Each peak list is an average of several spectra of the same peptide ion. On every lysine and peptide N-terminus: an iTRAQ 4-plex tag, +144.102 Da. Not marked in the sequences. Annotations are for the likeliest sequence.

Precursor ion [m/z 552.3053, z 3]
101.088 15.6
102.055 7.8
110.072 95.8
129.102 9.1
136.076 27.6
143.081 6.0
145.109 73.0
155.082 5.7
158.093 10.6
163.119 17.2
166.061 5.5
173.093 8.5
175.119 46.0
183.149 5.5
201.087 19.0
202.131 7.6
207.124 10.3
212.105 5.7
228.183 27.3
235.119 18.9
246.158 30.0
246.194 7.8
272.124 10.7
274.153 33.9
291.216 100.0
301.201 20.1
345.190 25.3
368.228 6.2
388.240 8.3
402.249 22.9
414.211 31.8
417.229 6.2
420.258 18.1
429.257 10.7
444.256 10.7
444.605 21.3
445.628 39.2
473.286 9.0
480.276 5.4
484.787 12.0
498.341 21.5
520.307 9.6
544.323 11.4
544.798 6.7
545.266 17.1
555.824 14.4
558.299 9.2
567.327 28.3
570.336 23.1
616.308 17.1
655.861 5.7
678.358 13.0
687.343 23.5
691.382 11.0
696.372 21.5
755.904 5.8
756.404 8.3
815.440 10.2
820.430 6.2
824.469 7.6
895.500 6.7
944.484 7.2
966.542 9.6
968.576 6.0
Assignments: 291.216: y1 +K; 420.258: y2 +E; 567.327: y3 +F; 696.372: y4 +E; 968.576: y5 +K; 484.787: y5^2+; 520.307: y6^2+ +A; 555.824: y7^2+ +A; 655.861: y9^2+ +AE; 691.382: y10^2+ +A; 274.153: b1 +E; 345.190: b2 +A; 545.266: b4 +AE; 616.308: b5 +A; 687.343: b6 +A; 480.276: b7^2+ +K; 544.798: b8^2+ +E; 402.249: y2-H2O; 678.358: y4-H2O; 246.158: a1; 272.124: internal AAE; 473.286: internal AKE; 544.323: internal EAAK; 102.055: imm E; 145.109: tag ion
Best candidate: EAAEAAKEFEK 99%
Chemical formula: C65[13C]9H119N16[15N]3O23
Calculated monoisotopic mass: 1653.8939 Da
Protein: Protein PLASTID TRANSCRIPTIONALLY ACTIVE 16, chloroplastic (PTAC16, Q9STF2)
Organism: Arabidopsis thaliana

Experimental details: The sample comes from Arabidopsis thaliana. For these spectra the fragmentation method was HCD.